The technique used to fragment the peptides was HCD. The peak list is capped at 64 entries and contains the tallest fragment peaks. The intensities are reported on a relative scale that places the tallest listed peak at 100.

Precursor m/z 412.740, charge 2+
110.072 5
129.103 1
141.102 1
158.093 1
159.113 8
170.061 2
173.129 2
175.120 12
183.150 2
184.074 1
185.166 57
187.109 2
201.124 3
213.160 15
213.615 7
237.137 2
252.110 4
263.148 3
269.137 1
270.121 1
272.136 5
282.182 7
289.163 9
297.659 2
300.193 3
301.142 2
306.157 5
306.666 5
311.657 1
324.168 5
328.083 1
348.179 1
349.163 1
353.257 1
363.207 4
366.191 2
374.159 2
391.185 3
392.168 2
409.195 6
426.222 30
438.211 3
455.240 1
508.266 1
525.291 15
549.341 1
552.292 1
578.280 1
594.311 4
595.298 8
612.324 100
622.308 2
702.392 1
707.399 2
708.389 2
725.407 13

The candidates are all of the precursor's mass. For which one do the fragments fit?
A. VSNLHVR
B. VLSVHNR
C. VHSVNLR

Option B: VLSVHNR. Ion matches (b and y): 4 for A, 11 for B and 6 for C.

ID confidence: 0.99
Annotated peaks:
y1 175.12
y2 289.16
y3 426.22
y4 525.29
y4++ 263.15
y5 612.32
y5++ 306.67
y6 725.41
y6++ 363.21
b2 213.16
b3 300.19
y1-NH3 158.09
y2-NH3 272.14
y3-NH3 409.20
y4-NH3 508.27
y5-H2O 594.31
y5-NH3 595.30
y5-H2O++ 297.66
y6-H2O 707.40
b3-H2O 282.18
a2 185.17
internal SV-CO 159.11
internal LS-CO 173.13
internal SV 187.11
internal LS 201.12
internal VH 237.14
internal HN 252.11
internal SVH-H2O 306.16
internal SVH 324.17
internal SVHN 438.21
immonium H 110.07